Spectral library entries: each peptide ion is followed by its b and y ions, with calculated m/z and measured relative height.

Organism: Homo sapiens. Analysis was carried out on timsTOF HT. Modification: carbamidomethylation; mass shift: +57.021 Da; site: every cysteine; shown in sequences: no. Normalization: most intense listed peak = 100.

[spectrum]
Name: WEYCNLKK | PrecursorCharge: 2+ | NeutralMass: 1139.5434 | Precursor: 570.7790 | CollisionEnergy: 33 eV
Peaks
- 275.208 54 = y2
- 316.129 76 = b2
- 388.292 60 = y3
- 479.193 47 = b3
- 502.335 100 = y4
- 639.223 28 = b4
- 662.365 42 = y5
- 753.266 43 = b5
- 825.429 50 = y6
- 866.350 29 = b6
- 954.471 52 = y7

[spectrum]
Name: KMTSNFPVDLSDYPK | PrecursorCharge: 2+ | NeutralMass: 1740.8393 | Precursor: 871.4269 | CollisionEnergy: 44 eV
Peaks
- 244.166 67 = y2
- 260.143 52 = b2
- 407.229 33 = y3
- 522.256 25 = y4
- 562.265 21 = b5
- 609.288 27 = y5
- 709.334 100 = b6
- 722.372 62 = y6
- 837.399 26 = y7
- 905.455 32 = b8
- 936.467 26 = y8
- 1020.482 37 = b9
- 1033.520 35 = y9
- 1133.566 34 = b10
- 1180.589 29 = y10
- 1335.625 29 = b12
- 1482.711 48 = y13
- 1498.688 26 = b13

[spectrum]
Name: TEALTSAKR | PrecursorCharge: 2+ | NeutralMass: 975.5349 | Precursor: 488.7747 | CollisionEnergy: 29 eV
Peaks
- 231.098 8 = b2
- 302.135 29 = b3
- 374.251 9 = y3
- 415.219 6 = b4
- 461.283 14 = y4
- 562.331 100 = y5
- 675.415 41 = y6
- 746.452 78 = y7
- 875.495 7 = y8

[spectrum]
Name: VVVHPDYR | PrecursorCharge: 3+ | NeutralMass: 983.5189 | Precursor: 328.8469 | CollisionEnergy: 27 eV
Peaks
- 338.182 62 = y2
- 393.698 64 = y6++
- 453.209 76 = y3
- 550.262 100 = y4
- 687.321 59 = y5
- 786.389 51 = y6

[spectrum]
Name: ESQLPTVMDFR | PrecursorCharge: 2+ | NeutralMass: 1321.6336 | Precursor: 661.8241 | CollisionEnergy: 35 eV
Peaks
- 322.187 24 = y2
- 345.140 29 = b3
- 437.214 16 = y3
- 458.225 30 = b4
- 568.255 11 = y4
- 656.325 13 = b6
- 667.323 12 = y5
- 768.371 21 = y6
- 865.424 100 = y7
- 978.508 26 = y8

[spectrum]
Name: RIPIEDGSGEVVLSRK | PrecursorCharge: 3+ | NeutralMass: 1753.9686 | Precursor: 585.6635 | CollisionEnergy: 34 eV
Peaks
- 270.192 11 = b2
- 367.245 9 = b3
- 390.246 27 = y3
- 444.269 26 = y8++
- 463.241 20 = b9++
- 480.329 40 = b4
- 503.330 70 = y4
- 516.296 20 = y10++
- 527.762 14 = b10++
- 602.398 100 = y5
- 609.372 32 = b5
- 626.830 21 = b12++
- 694.873 23 = y13++
- 701.467 69 = y6
- 724.399 26 = b6
- 781.420 21 = b7
- 830.509 11 = y7
- 868.452 44 = b8
- 887.531 10 = y8
- 925.474 22 = b9
- 974.563 20 = y9
- 1031.584 9 = y10
- 1054.516 24 = b10
- 1153.585 23 = b11

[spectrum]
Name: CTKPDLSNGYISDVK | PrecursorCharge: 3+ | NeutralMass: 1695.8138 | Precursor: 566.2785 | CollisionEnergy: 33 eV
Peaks
- 358.176 100 = b6++
- 361.208 82 = y3
- 448.230 54 = y8++
- 448.240 46 = y4
- 561.324 67 = y5
- 602.260 71 = b5
- 715.344 57 = b6
- 724.388 29 = y6
- 781.409 50 = y7
- 802.376 29 = b7
- 895.452 44 = y8
- 973.441 87 = b9

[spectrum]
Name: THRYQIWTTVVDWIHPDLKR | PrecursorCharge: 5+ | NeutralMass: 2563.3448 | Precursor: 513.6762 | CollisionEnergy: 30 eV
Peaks
- 303.214 31 = y2
- 343.672 61 = b5++
- 383.222 27 = y6++
- 395.215 18 = b3
- 493.254 21 = b7++
- 531.325 21 = y4
- 532.804 40 = y8++
- 543.778 30 = b8++
- 558.278 22 = b4
- 590.317 29 = y9++
- 628.378 100 = y5
- 639.851 21 = y10++
- 686.337 32 = b5
- 765.437 24 = y6
- 799.421 32 = b6
- 878.521 23 = y7
- 985.500 11 = b7
- 1064.600 14 = y8
- 1086.548 18 = b8

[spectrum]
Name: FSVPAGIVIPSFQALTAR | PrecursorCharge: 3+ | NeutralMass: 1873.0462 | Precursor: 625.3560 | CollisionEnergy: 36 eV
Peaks
- 246.156 30 = y2
- 347.204 38 = y3
- 460.288 46 = y4
- 495.772 57 = y9++
- 531.325 100 = y5
- 659.383 66 = y6
- 672.372 22 = b7
- 771.440 48 = b8
- 806.452 45 = y7
- 893.484 49 = y8
- 990.537 31 = y9
- 1103.621 41 = y10
- 1202.689 22 = y11

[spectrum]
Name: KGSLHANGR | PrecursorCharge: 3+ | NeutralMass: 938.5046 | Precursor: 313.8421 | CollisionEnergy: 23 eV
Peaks
- 277.643 97 = y5++
- 346.183 75 = y3
- 406.212 76 = y8++
- 417.220 61 = y4
- 554.279 100 = y5
- 667.363 57 = y6

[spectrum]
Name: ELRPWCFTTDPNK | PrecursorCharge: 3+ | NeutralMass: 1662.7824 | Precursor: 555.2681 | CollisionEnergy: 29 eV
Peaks
- 341.687 50 = b5++
- 358.208 55 = y3
- 399.235 45 = b3
- 473.235 56 = y4
- 496.288 58 = b4
- 574.283 42 = y5
- 675.331 100 = y6
- 682.367 34 = b5
- 711.335 73 = y11++
- 822.399 83 = y7
- 842.398 45 = b6
- 982.430 45 = y8
- 989.466 44 = b7

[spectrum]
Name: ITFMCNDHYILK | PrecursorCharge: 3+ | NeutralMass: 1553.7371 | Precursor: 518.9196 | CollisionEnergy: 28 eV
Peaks
- 260.197 60 = y2
- 531.755 44 = y8++
- 536.344 40 = y4
- 597.276 100 = y9++
- 670.810 93 = y10++
- 673.403 38 = y5
- 721.334 51 = y11++
- 788.430 53 = y6
- 902.473 54 = y7
- 1062.504 27 = y8
- 1193.544 41 = y9
- 1295.555 40 = b10

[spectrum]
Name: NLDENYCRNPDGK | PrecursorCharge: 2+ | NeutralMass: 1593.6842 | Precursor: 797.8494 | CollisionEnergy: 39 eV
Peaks
- 343.161 54 = b3
- 416.214 74 = y4
- 472.204 60 = b4
- 530.257 100 = y5
- 749.310 45 = b6
- 846.389 29 = y7
- 1009.452 69 = y8
- 1065.442 76 = b8
- 1123.495 48 = y9
- 1179.485 42 = b9
- 1391.564 49 = b11

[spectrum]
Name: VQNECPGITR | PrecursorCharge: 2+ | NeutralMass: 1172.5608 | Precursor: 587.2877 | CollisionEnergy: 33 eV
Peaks
- 228.134 20 = b2
- 276.167 25 = y2
- 342.177 23 = b3
- 471.220 24 = b4
- 543.325 100 = y5
- 631.250 26 = b5
- 703.356 35 = y6
- 832.398 16 = y7
- 946.441 37 = y8
- 1074.500 34 = y9